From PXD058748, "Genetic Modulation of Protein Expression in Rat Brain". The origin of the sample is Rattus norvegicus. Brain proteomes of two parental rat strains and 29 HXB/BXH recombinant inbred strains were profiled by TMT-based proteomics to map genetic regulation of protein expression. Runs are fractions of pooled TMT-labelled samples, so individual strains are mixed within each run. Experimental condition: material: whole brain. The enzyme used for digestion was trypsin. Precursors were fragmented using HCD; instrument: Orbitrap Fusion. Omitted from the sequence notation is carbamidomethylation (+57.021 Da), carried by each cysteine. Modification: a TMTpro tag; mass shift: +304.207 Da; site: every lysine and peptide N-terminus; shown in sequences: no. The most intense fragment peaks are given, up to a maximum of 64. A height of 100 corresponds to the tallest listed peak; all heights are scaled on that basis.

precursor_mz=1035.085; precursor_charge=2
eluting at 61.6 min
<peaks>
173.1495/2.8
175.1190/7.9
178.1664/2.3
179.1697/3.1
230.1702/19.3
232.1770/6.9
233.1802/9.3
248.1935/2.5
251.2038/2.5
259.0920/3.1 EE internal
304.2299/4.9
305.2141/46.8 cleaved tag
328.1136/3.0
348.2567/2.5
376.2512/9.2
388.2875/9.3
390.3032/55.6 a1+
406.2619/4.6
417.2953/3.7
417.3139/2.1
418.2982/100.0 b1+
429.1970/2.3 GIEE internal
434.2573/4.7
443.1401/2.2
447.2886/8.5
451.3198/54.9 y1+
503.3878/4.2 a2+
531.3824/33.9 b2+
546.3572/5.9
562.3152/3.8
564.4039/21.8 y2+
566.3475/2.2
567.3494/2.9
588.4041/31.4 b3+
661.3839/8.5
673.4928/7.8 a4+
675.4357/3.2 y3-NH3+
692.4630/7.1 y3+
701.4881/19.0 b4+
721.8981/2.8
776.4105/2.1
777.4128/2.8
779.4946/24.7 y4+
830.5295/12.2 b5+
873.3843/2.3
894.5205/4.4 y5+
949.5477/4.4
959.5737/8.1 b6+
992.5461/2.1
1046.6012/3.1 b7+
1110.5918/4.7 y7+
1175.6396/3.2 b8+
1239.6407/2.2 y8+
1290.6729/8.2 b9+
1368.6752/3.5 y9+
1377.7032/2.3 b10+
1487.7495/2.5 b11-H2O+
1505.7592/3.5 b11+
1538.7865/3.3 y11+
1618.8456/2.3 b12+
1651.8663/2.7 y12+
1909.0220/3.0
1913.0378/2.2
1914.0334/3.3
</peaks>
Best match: IIGIEESEDSQLK - 0.80; else ILGIEESEDSQLK - 0.20
I/L variants: identical fragment masses.
Neutral mass: 2068.155 Da